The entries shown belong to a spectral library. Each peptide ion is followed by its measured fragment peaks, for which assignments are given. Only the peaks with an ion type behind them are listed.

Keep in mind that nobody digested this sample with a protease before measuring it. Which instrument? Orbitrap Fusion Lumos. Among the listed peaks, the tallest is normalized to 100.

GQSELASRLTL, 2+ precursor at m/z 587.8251
132.102 2 y1
169.060 12 b2-NH3
186.087 20 b2
215.138 2 y2-H2O
217.081 4 internal-SE
233.149 5 y2
255.108 3 b3-H2O
256.092 2 b3-NH3
273.118 6 b3
330.165 3 internal-SEL
384.150 3 b4-H2O
402.161 2 b4
502.334 3 y4
642.392 4 y6-H2O
660.402 49 y6
773.486 45 y7
829.413 8 b8
884.518 3 y8-H2O
902.528 25 y8
914.503 6 a9
942.498 9 b9
971.548 8 y9-H2O
989.559 100 y9
1025.533 3 b10-H2O
1043.543 3 b10
1099.601 3 y10-H2O
Confidence in the match: 0.99

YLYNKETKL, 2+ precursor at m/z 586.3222
136.075 55 Y immonium
230.149 3 internal-TK
243.144 2 internal-NK
249.159 68 a2
260.196 8 y2
277.154 25 b2
359.190 2 internal-KET
361.243 5 y3
372.186 3 internal-NKE
406.207 2 internal-YNK
472.275 3 y4-H2O
473.235 2 internal-NKET
487.286 3 internal-KETK
490.286 3 y4
535.249 7 internal-YNKE
618.378 6 y5
732.422 22 y6
811.398 9 b6
877.477 11 y7-H2O
894.434 2 b7-H2O
895.486 100 y7
912.440 9 b7
1008.570 34 y8
1040.540 8 b8
1171.632 73 prec
Confidence in the match: 0.99

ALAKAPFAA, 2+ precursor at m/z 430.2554
120.080 26 F immonium
157.133 100 a2
161.092 36 y2
185.128 33 b2
276.677 12 b6++
316.164 40 internal-APF
384.259 15 b4
387.201 18 y4-H2O
405.212 58 y4
437.287 11 b5-H2O
444.258 18 internal-KAPF
455.296 44 b5
476.249 18 y5
552.349 26 b6
671.422 26 a7
675.379 62 y7
699.417 64 b7
Confidence in the match: 0.99

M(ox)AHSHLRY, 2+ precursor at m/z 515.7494
110.071 7 H immonium
191.084 4 a2
219.079 2 b2
292.139 3 b3-CH4SO
338.127 2 b3-H2O
338.181 4 y2
356.137 5 b3
443.168 2 b4
451.265 4 y3
588.323 13 y4
675.355 35 y5
785.413 4 b7-CH4SO
794.402 12 y6-H2O
812.414 56 y6
849.412 8 b7
883.447 12 y7
1030.484 100 prec
Confidence in the match: 0.99

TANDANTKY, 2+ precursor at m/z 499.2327
136.075 5 Y immonium
145.097 91 a2
173.092 41 b2
182.081 9 y1
186.087 4 internal-AN
212.139 4 internal-TK-H2O
216.097 4 internal-NT
230.076 8 internal-ND
230.149 12 internal-TK
287.134 6 b3
301.113 11 internal-AND
310.175 17 y2
326.181 3 internal-NTK-H2O
344.191 4 internal-NTK
402.160 9 b4
411.222 12 y3
415.155 7 internal-NDAN
508.238 3 y4-NH3
525.265 15 y4
596.302 22 y5
711.329 24 y6
807.362 7 y7-H2O
808.346 15 y7-NH3
825.371 100 y7
879.382 8 y8-NH3
896.408 25 y8
Confidence in the match: 0.99